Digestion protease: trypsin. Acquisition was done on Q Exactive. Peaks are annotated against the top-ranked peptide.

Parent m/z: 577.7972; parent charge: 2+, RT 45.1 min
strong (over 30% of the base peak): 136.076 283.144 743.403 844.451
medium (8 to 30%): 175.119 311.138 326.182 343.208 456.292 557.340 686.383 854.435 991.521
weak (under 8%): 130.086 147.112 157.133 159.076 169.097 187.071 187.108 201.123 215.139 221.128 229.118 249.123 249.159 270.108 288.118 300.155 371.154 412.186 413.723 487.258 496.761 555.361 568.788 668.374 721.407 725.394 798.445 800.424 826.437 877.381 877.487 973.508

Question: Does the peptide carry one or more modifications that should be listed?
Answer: No.

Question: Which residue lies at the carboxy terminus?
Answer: R, arginine.

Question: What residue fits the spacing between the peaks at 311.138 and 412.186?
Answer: The distance between the peaks is 101.048, which fits the residue mass of threonine (T), 101.048.

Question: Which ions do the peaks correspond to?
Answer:
175.119	y1
343.208	y3
456.292	y4
557.340	y5
686.383	y6
743.403	y7
844.451	y8
991.521	y9
311.138	b2
412.186	b3
326.182	y3-NH3
668.374	y6-H2O
725.394	y7-H2O
826.437	y8-H2O
413.723	y8-H2O++
973.508	y9-H2O
487.258	y9-H2O++
283.144	a2
568.788	parent-H2O++
159.076	int TG
169.097	int PA
187.071	int GE
215.139	int TL
221.128	int FT-CO
249.123	int FT
270.108	int TGE-H2O
288.118	int TGE
136.076	immonium Y

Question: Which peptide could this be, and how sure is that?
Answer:
1) YFTGETLPAR, 99%

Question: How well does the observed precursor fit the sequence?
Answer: Referenced to the computed m/z of 577.7957, the error is +2.7 ppm.

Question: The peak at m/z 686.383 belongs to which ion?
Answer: m/z 686.383 is assigned as y6, that is, the last 6 residues (ETLPAR), charge 1+.

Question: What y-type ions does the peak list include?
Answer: y1, y3, y4, y5, y6, y7, y8 and y9.

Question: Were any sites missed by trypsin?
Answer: Zero.